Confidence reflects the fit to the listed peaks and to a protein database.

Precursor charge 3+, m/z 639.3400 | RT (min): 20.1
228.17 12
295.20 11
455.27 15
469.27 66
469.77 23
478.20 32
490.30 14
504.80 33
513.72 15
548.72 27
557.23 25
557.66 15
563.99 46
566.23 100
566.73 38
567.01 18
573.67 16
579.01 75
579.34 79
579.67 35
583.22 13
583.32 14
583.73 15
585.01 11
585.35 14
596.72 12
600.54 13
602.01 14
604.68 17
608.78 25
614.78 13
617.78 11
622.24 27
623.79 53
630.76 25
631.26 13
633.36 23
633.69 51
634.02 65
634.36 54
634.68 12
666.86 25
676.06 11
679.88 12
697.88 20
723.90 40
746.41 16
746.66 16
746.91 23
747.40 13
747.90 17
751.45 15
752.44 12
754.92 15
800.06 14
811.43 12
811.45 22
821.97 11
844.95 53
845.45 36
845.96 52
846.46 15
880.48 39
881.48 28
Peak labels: [(295.20, "y2"), (622.24, "y5"), (751.45, "y6"), (880.48, "y7"), (490.30, "y8^2+"), (623.79, "y10^2+"), (666.86, "y11^2+"), (844.95, "y14^2+"), (563.99, "y14^3+"), (228.17, "b2"), (469.27, "b8^2+"), (583.32, "b10^2+"), (811.45, "b14^2+"), (579.34, "b15^3+"), (633.69, "parent-H2O^3+"), (881.48, "y7 M+1")]
Likeliest peptide: NIDKISEHVEEAKKLY, probability 99%
Mass error: -3.6 ppm | Explained intensity: 33% | From protein: Syntaxin-3 (STX3, Q13277) | Protein positions: 45-60 | Taxon: Homo sapiens | Precursor neutral mass: 1914.998 Da

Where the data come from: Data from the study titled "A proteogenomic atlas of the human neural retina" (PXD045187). Species: Homo sapiens. Sample details: material: neural retina; clinical group: healthy (no visual impairment). The proteins underwent chymotrypsin digestion. The instrument was timsTOF Pro 2. MS2 resolution: low (0.5 m/z tolerance).